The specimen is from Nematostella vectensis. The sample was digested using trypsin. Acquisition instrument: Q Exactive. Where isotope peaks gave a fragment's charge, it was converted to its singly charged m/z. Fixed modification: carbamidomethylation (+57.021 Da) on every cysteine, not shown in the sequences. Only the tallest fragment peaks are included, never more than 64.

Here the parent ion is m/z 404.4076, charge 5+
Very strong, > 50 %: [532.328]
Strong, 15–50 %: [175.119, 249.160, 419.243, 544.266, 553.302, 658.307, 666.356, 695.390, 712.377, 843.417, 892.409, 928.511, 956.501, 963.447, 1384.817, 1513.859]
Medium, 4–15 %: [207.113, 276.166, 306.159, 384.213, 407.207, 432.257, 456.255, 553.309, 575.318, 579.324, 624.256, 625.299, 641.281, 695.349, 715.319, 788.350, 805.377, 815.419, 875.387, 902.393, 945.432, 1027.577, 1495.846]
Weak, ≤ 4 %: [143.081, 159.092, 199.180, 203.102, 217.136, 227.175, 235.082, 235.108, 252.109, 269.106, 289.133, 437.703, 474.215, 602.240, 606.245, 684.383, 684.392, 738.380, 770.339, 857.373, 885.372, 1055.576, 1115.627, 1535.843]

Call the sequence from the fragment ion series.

Precursor neutral mass is 2017.002 Da (m/z 404.4076, charge state 5+).

y-ion ladder, read starting at the C-terminus, from H2O plus a proton (19.018):
y1 175.119: +156.101 = R
y2 276.166: +101.047 = T
y3 407.207: +131.041 = M
y4 544.266: +137.059 = H
y5 658.307: +114.041 = N
y6 805.377: +147.070 = F
y7 892.409: +87.032 = S
y8 963.447: +71.038 = A
Gap from the last y ion to MH+: 1054.56 = a gap that this step does not resolve

b ladder (N-terminus first), start = proton (1.007):
b? 575.318: +574.311 = a gap that this step does not resolve
b? 712.377: +137.059 = H
b? 843.417: +131.040 = M
b? 956.501: +113.084 = L/I
b? 1055.576: +99.075 = V

Reading, N- to C-terminus: {574.311}HMLVASFNHMTR (unresolved stretches are given as masses). Read L as L or I.

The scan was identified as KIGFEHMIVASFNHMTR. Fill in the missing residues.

KIGFE weighs 574.311, for the gap of 574.311.
The whole peptide comes to 2017.003 Da, against 2017.002 measured.

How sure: 99%
Ion assignments:
m/z 175.12: y1+
m/z 276.17: y2+
m/z 407.21: y3+
m/z 544.27: y4+
m/z 658.31: y5+
m/z 805.38: y6+
m/z 892.41: y7+
m/z 963.45: y8+
m/z 575.32: b5+
m/z 712.38: b6+
m/z 843.42: b7+
m/z 956.50: b8+
m/z 1055.58: b9+
m/z 641.28: y5-NH3+
m/z 788.35: y6-NH3+
m/z 875.39: y7-NH3+
m/z 437.70: y7-H2O++
m/z 945.43: y8-H2O+
m/z 695.35: b6-NH3+
m/z 684.38: a6+
m/z 815.42: a7+
m/z 928.51: a8+
m/z 1027.58: a9+